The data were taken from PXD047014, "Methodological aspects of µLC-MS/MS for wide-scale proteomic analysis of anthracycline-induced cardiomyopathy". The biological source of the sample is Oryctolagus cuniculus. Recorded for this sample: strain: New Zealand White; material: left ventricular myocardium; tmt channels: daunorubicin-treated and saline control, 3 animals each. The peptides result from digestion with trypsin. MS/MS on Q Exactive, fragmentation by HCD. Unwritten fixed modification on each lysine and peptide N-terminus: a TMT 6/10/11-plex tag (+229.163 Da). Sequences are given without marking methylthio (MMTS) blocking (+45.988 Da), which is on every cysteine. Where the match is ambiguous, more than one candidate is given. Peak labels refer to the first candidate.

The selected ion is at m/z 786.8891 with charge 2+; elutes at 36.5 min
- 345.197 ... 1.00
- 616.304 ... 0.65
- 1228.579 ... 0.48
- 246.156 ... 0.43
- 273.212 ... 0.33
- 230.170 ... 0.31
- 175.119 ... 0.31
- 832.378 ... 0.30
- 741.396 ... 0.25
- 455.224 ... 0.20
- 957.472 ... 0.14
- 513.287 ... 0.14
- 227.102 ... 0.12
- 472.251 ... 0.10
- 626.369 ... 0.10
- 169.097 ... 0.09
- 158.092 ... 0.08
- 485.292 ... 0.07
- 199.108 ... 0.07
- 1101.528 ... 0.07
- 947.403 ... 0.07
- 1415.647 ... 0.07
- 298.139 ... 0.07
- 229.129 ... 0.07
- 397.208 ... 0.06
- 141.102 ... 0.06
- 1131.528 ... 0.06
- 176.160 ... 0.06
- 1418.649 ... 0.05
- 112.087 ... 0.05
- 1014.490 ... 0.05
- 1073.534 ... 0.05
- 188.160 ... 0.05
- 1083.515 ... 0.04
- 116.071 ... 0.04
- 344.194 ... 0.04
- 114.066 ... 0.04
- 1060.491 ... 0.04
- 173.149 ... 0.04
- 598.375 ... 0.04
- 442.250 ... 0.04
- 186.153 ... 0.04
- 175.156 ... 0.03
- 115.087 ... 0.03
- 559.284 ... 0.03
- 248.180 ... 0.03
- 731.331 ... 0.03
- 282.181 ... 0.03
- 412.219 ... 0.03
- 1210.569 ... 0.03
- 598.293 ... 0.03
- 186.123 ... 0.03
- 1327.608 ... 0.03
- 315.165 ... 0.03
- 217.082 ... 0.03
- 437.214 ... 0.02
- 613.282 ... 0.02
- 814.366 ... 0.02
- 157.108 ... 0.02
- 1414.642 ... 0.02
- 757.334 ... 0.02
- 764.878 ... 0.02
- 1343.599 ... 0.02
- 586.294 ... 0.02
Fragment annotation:
112.087	imm(R-NH3)
141.102	internal PA-CO
157.108	y1-H2O
158.092	y1-NH3
169.097	internal PA
175.119	y1
199.108	internal PE-CO
217.082	internal DT
227.102	internal PE
229.129	y2-NH3
230.170	cleaved tag
246.156	y2
282.181	internal PAL
298.139	internal PEA
345.197	b1
397.208	internal PALD
442.250	b2
455.224	y4-NH3
472.251	y4
485.292	a3
513.287	b3
559.284	y5
598.293	y6-H2O
598.375	a4
613.282	internal PALDTN[Deamidated]
616.304	y6
626.369	b4
731.331	y7
741.396	b5
814.366	y8-H2O
832.378	y8
947.403	y9
957.472	b7
1014.490	b8
1060.491	y10
1073.534	a9
1083.515	b9-H2O
1101.528	b9
1131.528	y11
1210.569	y12-H2O
1228.579	y12
1327.608	b11
Proposed peptide: DPALDTN[Deamidated]GSPEAR, probability 0.99
PTMs: deamidation on N7 | Precursor mass error: +0.4 ppm | Matched intensity: 85% | Protein: LIM domain binding 3 (LDB3, A0A5F9D453) | Taxon: Oryctolagus cuniculus | Precursor neutral mass: 1571.764 Da | Residues the ladder does not order: P10-E11